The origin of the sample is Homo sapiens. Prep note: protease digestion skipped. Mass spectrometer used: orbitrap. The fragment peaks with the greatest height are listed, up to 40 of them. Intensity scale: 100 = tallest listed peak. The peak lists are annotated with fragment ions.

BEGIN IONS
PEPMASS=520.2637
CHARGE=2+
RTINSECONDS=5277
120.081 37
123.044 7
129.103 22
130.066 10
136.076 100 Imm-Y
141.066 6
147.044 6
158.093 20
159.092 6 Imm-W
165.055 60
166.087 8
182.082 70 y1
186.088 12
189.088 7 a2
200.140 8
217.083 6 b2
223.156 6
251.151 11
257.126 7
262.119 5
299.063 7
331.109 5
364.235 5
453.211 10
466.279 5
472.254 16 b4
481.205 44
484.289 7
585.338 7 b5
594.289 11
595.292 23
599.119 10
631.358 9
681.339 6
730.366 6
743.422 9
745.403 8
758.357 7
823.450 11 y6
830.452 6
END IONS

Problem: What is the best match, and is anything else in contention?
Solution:
1. SEVRIWSY, 0.98
Probable second peptide in the scan: NAAKVFNLY [z=2] - 186.088 b2 | 257.126 b3 | 484.289 b5 | 631.358 b6 | 745.403 b7